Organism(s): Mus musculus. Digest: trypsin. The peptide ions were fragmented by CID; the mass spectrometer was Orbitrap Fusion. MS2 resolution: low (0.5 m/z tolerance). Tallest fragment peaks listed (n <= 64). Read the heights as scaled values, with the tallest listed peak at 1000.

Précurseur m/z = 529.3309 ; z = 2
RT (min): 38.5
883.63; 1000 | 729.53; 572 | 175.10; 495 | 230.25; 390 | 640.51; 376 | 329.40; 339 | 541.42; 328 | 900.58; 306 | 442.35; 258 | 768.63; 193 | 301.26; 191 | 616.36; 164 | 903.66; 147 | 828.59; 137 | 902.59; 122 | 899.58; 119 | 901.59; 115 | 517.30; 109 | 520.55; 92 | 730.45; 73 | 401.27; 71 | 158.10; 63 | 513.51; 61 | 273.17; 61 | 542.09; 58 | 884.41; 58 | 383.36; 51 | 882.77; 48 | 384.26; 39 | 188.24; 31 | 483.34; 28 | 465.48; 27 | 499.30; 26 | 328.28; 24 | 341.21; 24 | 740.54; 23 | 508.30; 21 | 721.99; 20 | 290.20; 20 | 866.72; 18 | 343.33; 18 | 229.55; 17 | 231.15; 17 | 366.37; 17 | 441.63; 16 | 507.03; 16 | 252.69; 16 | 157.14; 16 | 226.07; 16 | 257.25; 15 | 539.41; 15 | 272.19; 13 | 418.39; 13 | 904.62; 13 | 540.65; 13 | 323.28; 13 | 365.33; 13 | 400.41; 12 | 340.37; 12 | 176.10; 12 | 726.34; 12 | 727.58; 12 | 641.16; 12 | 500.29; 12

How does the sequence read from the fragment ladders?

Precursor at m/z 529.3309 and 2+, hence neutral mass 1056.647 Da.

From a start of water plus a proton (19.018), the y ions read from the C-terminal end:
y1 175.10: +156.08 = R
y(n) 517.30: +342.20 = a gap that could be R + W
y(n) 616.36: +99.06 = V
y(n) 729.53: +113.17 = L/I
Delta mass, final y ion to intact peptide (MH+): 328.12 = V with the terminal +229.16

b series, read from the N-terminus, beginning at a proton (1.007):
b1 329.40: +328.39 = V with the terminal +229.16
b2 442.35: +112.95 = L/I
b3 541.42: +99.07 = V
b4 640.51: +99.09 = V
b5 768.63: +128.12 = Q
b6 883.63: +115.00 = D
What remains between the final b ion and the whole peptide (MH+, less water)? 156.01 = R

Peptide: (+229.16)-VLVVQDR | calculated mass: 1056.649 Da. The steps do not tell L from I, so the letters chosen there are not shown by the ladders.

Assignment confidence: firm
Matched peaks:
883.63 → b6
729.53 → y6
175.10 → y1
640.51 → b4
329.40 → b1
541.42 → b3
442.35 → b2
768.63 → b5
301.26 → a1
616.36 → y5
517.30 → y4
520.55 → parent-H2O^2
730.45 → y6+i
401.27 → y3-NH3
158.10 → y1-NH3
513.51 → a3
273.17 → y2-NH3
499.30 → y4-H2O
740.54 → a5